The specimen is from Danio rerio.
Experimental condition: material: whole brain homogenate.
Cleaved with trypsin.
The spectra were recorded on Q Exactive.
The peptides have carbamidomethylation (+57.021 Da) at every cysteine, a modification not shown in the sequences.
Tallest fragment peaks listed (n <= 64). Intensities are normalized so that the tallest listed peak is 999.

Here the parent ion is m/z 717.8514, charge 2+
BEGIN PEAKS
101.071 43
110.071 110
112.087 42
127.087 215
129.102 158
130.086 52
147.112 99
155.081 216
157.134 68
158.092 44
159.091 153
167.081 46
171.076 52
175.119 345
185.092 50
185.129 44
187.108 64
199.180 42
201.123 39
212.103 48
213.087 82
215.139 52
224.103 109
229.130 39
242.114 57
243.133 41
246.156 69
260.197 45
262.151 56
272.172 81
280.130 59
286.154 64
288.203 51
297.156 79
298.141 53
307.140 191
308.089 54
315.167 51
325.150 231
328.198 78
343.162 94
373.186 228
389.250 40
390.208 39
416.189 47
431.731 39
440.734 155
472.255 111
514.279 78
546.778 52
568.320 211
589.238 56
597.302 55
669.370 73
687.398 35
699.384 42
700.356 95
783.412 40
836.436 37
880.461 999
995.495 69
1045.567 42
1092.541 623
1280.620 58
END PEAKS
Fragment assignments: 880.461 (y(9)); 1092.541 (y(11)); 175.119 (y(1)); 325.150 (b(4)-H2O); 155.081 (b(2)); 127.087 (a(2)); 568.320 (y(6)); 440.734 (y(9) 2+); 224.103 (b(3)-H2O); 343.162 (b(4)); 213.087 (internal-PD); 272.172 (y(2)); 297.156 (internal-PAGA); 669.370 (y(7)); 995.495 (y(10)); 1280.620 (y(13)); 242.114 (b(3)); 597.302 (y(12) 2+); 546.778 (y(11) 2+); 315.167 (a(4)); 185.092 (internal-PS); 212.103 (internal-PN); 167.081 (internal-PS-H2O); 158.092 (y(1)-NH3); 112.087 (immonium R-NH3); 783.412 (y(8)); 431.731 (y(9)-H2O 2+)
Best candidate: GPSTPDPNTPAGAPR (prob. 99%)
PTMs: none
Precursor mass error: -1.2 ppm
Bonds covered: 10 of 14
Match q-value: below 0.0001
Precursor neutral mass: 1433.688 Da